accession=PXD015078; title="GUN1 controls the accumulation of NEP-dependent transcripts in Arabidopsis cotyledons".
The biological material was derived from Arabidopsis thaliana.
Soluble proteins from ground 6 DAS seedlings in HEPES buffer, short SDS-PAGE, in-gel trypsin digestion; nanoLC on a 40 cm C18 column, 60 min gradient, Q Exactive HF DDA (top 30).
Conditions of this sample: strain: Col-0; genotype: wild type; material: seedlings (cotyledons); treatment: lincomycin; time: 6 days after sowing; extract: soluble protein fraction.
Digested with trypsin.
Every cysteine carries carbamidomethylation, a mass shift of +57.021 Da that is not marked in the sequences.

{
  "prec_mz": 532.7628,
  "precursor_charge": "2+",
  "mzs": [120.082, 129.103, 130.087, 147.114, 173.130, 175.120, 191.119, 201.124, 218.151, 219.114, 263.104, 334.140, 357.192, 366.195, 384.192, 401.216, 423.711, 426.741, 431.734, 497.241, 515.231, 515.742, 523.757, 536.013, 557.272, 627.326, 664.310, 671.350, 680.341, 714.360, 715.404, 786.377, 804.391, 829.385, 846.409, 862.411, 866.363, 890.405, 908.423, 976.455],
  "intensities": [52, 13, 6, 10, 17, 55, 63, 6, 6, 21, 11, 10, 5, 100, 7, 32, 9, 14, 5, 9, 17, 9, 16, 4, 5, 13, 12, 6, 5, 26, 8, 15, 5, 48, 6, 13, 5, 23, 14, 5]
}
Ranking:
1) AFDSSRPER (confidence 0.99)
Mods: none | Calculated monoisotopic mass: 1063.5047 Da | Mass error: +6.0 ppm | Matched intensity: 76% | Backbone bonds with an ion: 5 of 8 | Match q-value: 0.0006 | Neutral mass: 1063.511 Da
Peak annotations: Imm-F (120.082), y1 (175.120), a2 (191.119), b2 (219.114), internal FD (263.104), b3 (334.140), y6-18(2+) (357.192), y6(2+) (366.195), y3-17 (384.192), y3 (401.216), y7(2+) (423.711), y8(2+) (497.241), p-18(2+) (523.757), y5-17 (627.326), b6 (664.310), y6-17 (714.360), y7-17 (829.385), y7 (846.409), a8 (862.411), b8 (890.405), y8-17 (976.455)